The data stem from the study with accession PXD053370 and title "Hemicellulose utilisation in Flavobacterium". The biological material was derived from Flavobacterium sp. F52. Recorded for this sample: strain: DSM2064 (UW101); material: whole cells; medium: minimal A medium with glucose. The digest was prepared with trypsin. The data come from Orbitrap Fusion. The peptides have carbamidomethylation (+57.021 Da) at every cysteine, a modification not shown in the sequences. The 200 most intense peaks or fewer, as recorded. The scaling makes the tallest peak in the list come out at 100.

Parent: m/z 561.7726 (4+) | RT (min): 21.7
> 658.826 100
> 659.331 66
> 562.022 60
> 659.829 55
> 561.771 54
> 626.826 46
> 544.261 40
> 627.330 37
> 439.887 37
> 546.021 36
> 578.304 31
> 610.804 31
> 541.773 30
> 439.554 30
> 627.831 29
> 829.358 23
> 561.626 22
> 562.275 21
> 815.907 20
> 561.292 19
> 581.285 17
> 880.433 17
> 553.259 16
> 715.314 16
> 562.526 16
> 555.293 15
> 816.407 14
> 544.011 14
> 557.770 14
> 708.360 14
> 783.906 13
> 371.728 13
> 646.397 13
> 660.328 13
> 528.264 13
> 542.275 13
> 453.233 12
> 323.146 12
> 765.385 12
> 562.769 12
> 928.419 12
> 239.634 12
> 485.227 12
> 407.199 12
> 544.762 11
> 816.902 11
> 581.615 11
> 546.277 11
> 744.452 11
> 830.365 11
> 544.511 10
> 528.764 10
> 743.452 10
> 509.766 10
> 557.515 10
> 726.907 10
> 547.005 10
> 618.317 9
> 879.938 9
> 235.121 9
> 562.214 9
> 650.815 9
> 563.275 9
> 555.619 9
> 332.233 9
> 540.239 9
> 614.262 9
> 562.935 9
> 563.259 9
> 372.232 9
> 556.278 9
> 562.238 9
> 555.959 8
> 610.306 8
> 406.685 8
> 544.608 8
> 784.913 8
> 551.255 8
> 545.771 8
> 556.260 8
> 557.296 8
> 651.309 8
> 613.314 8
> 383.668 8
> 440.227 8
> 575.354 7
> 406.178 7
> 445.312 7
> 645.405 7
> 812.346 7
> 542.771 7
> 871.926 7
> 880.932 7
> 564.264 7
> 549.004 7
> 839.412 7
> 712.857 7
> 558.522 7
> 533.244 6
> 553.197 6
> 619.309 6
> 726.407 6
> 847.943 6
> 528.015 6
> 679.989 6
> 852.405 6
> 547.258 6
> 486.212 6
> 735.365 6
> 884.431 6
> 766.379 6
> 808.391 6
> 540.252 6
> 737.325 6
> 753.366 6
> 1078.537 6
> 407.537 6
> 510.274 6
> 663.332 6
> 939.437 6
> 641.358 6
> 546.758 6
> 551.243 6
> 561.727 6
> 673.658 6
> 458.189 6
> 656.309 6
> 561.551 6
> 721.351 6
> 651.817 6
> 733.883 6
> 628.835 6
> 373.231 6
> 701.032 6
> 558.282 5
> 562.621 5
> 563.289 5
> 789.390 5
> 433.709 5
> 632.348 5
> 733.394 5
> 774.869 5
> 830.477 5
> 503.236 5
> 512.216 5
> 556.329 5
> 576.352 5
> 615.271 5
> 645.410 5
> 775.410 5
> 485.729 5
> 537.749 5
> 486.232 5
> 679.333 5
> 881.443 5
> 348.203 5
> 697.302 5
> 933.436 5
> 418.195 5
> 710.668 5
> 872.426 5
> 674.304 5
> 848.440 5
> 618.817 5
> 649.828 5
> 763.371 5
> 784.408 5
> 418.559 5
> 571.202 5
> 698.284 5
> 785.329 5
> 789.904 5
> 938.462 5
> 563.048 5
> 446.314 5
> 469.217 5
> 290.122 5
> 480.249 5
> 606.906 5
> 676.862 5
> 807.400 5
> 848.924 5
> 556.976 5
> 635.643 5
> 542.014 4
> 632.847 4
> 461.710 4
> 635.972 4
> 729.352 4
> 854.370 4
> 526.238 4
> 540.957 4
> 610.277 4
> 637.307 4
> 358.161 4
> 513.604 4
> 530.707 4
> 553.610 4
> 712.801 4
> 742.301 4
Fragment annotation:
- y_3^2, 239.63
- b_3, 323.15
- PHI internal, 348.20
- b_6^2, 358.16
- b_7-H2O^2, 406.18
- y_10^3, 407.20
- y_10^3+i, 407.54
- y_11^3, 439.55
- y_11^3+i, 439.89
- y_8-CH4SO^2, 453.23
- y_8^2, 485.23
- y_8^2+i, 485.73
- b_4, 486.21
- y_8^2+2i, 486.23
- y_9^2, 541.77
- y_9^2+i, 542.28
- y_18^4, 544.01
- parent-CH4SO^4, 545.77
- parent-NH3^4, 557.52
- parent-NH3^4+i, 557.77
- parent^4, 561.77
- parent^4+i, 562.02
- parent^4+2i, 562.28
- parent^4+3i, 562.53
- y_10-CH4SO^2, 578.30
- y_10^2, 610.31
- b_5, 614.26
- b_5+i, 615.27
- y_11-CH4SO^2, 626.83
- y_11-CH4SO^2+i, 627.33
- y_11-CH4SO^2+2i, 627.83
- y_11-H2O^2, 649.83
- y_11^2, 658.83
- y_11^2+i, 659.33
- y_11^2+2i, 659.83
- y_11^2+3i, 660.33
- y_17^3, 679.33
- b_6-H2O, 697.30
- b_6-NH3, 698.28
- y_12^2, 708.36
- b_6, 715.31
- y_6, 721.35
- b_13-H2O^2, 753.37
- y_13^2, 765.39
- y_14-CH4SO^2, 783.91
- y_14-CH4SO^2+i, 784.41
- y_14-CH4SO^2+2i, 784.91
- b_14-NH3^2, 789.39
- y_14-NH3^2, 807.40
- y_14^2, 815.91
- y_14^2+i, 816.41
- y_14^2+2i, 816.90
- b_7, 829.36
- b_7+i, 830.37
- y_15-CH4SO^2, 847.94
- y_15-CH4SO^2+i, 848.44
- y_15^2, 879.94
- y_15^2+i, 880.43
- y_15^2+2i, 880.93
- b_8, 928.42
Best hit: AHNYQTNVPHIFTAGDM[+15.9949]RR
Conf.: 0.99
Formula: C96H146N32O29S; Calculated monoisotopic mass: 2243.0654 Da; Bond coverage: 13 of 18; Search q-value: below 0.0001; Neutral mass: 2243.061 Da; Order not shown by the fragments: F12-T13, A14-D16, M17-R19